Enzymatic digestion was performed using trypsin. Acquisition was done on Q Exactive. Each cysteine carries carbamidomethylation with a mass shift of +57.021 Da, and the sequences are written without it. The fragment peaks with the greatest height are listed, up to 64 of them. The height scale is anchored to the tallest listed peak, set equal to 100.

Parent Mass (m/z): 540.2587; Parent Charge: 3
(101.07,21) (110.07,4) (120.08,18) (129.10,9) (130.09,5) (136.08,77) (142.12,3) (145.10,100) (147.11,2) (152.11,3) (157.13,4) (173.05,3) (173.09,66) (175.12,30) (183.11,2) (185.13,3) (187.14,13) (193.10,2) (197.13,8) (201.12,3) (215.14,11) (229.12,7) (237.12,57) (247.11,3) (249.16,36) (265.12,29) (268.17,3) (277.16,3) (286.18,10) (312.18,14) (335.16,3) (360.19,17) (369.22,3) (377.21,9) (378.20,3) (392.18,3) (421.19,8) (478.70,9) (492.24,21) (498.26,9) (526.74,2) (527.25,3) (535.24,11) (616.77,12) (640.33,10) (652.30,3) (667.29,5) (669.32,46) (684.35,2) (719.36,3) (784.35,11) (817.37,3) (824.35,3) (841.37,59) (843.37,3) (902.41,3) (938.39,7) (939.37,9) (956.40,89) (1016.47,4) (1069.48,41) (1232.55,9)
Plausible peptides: {"TAITYIDGNGDWHR": 0.95}
Mods: none | Molecular formula: C71H103N21O23 | Calculated mass: 1617.7536 Da | Error: +0.4 ppm | Intensity explained: 81% | Neutral mass: 1617.754 Da | Order taken from the database: T1-A2, N9-D11
Fragment matches: 175.12 y1 +R, 312.18 y2 +H, 498.26 y3 +W, 784.35 y6 +NGD, 841.37 y7 +G, 421.19 y7^2+, 956.40 y8 +D, 478.70 y8^2+, 1069.48 y9 +I, 535.24 y9^2+, 1232.55 y10 +Y, 616.77 y10^2+, 173.09 b2 +TA, 286.18 b3 +I, 652.30 y5-H2O, 824.35 y7-NH3, 938.39 y8-H2O, 939.37 y8-NH3, 526.74 y9-NH3^2+, 268.17 b3-H2O, 369.22 b4-H2O, 145.10 a2, 157.13 internal AI-CO, 173.05 internal DG, 185.13 internal AI, 187.14 internal IT-CO, 197.13 internal IT-H2O, 201.12 internal ID-CO, 215.14 internal IT, 229.12 internal ID, 237.12 internal TY-CO, 247.11 internal TY-H2O, 249.16 internal YI-CO, 265.12 internal TY, 277.16 internal YI, 360.19 internal ITY-H2O, 378.20 internal ITY, 392.18 internal YID, 110.07 immonium H, 136.08 immonium Y